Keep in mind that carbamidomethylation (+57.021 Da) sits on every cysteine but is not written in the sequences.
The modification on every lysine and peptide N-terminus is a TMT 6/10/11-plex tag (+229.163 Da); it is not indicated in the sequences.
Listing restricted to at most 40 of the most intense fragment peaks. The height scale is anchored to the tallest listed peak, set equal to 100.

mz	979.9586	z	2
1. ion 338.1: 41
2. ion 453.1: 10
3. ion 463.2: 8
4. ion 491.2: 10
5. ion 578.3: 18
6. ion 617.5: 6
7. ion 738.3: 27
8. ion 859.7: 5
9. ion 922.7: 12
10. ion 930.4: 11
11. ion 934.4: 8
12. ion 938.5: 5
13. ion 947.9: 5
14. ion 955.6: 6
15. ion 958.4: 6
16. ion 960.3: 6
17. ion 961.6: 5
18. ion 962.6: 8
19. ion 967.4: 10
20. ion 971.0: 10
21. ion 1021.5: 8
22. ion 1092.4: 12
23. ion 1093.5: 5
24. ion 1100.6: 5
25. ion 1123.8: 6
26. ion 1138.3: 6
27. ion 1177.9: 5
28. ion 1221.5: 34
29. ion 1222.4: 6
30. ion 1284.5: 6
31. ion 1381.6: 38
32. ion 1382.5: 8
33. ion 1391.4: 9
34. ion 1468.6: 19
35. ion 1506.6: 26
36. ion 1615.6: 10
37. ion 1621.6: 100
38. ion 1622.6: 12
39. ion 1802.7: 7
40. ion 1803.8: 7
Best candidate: NFSPSCVAEGLDDYR (99%)
Modifications: only the fixed ones
Calculated mass: 1957.9043 Da
Precursor mass error: -0.8 ppm
Intensity explained: 77%
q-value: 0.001
From protein: Laminin subunit alpha-2 (LAMA2, P24043)
Location: 1479-1493
Species: Homo sapiens
Peaks accounted for: 338.1 = y2 | 453.1 = y3 | 738.3 = y6 | 938.5 = y8 | 1284.5 = y11 | 1381.6 = y12 | 1468.6 = y13 | 1615.6 = y14 | 491.2 = b2 | 578.3 = b3 | 1021.5 = b7 | 1092.4 = b8 | 1221.5 = b9 | 1391.4 = b11 | 1506.6 = b12 | 1621.6 = b13 | 463.2 = a2 | 971.0 = parent-H2O++ | 1093.5 = b8 M+1 | 1222.4 = b9 M+1 | 1382.5 = y12 M+1 | 1622.6 = b13 M+1

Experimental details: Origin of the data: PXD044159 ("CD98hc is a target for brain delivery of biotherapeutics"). The sample was taken from Homo sapiens. Digestion enzyme: trypsin. Mass spectrometer: Orbitrap Fusion. Fragmentation method: CID. Expect fragment mass errors of up to 0.5 m/z.